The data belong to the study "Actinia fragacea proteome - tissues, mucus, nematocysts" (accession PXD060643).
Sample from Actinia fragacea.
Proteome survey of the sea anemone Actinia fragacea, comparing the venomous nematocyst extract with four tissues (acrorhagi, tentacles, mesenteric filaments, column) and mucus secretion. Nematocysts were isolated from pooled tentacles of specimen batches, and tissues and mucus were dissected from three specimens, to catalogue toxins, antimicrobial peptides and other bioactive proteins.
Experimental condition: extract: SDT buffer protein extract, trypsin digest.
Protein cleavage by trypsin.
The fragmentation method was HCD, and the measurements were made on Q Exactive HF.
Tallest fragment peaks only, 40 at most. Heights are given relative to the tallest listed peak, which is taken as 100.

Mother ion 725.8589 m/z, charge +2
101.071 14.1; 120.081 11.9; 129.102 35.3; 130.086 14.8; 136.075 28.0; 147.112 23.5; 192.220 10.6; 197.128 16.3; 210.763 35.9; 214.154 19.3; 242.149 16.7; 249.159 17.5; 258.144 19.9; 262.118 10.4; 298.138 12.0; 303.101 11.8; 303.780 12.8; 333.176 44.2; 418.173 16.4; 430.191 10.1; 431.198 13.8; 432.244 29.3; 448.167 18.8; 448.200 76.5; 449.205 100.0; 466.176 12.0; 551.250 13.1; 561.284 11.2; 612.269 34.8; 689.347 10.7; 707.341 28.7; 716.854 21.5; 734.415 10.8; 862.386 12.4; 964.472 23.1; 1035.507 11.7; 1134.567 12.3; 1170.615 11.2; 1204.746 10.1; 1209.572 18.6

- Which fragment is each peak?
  {"147.112": "y1 +K", "432.244": "y4 +PTS", "561.284": "y5 +E", "689.347": "y6 +Q", "964.472": "y8 +FQ", "1035.507": "y9 +A", "1209.572": "y11 +SS", "242.149": "b2 +QL", "129.102": "y1-H2O", "130.086": "y1-NH3", "101.071": "a1", "214.154": "a2", "716.854": "p-H2O^2+", "120.081": "F immonium"}

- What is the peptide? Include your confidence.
  QLSSAFQQEPTSK
Confidence: 0.99

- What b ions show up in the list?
  b2.

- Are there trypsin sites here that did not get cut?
  None were missed.